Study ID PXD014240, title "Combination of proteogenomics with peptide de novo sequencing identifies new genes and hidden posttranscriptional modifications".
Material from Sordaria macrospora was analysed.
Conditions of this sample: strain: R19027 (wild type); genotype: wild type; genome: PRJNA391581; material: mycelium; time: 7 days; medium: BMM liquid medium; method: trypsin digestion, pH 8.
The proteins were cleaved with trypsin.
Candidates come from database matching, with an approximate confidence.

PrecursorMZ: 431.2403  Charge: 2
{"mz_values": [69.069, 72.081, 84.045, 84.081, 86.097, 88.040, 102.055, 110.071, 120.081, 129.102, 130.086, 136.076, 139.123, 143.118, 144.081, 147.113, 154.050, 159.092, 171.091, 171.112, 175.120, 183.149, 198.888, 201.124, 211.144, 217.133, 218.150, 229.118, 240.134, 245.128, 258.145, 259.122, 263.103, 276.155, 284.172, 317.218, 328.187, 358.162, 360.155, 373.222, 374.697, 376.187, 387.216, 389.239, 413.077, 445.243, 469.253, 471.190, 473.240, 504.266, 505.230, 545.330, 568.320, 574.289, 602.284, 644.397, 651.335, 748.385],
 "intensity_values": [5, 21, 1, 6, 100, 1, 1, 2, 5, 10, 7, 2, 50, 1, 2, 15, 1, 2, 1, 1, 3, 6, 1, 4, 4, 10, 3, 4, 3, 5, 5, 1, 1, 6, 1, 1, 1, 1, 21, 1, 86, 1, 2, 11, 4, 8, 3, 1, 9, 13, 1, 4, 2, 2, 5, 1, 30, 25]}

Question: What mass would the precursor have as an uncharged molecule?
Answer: 860.466 Da, i.e. (m/z − 1.00728) × 2.

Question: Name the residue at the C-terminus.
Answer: K (lysine).

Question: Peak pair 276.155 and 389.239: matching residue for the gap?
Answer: Delta = 113.084; match: leucine or isoleucine (L/I) (residue mass 113.084).

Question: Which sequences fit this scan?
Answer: IPFDIEK
Conf.: 98%

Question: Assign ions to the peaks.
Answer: 84.05 -> imm E-H2O; 84.08 -> imm K-NH3; 86.10 -> imm L/I; 88.04 -> imm D; 102.06 -> imm E; 120.08 -> imm F; 129.10 -> y1-H2O; 130.09 -> y1-NH3; 147.11 -> y1; 183.15 -> a2; 201.12 -> internal DI-CO; 211.14 -> b2; 217.13 -> internal PF-CO; 229.12 -> internal DI; 245.13 -> internal PF; 258.15 -> y2-H2O; 263.10 -> internal FD; 276.16 -> y2; 358.16 -> internal DIE; 360.16 -> internal PFD; 374.70 -> y6++; 376.19 -> internal FDI; 389.24 -> y3; 445.24 -> a4; 473.24 -> b4; 504.27 -> y4; 505.23 -> internal FDIE; 602.28 -> internal PFDIE; 651.34 -> y5; 748.39 -> y6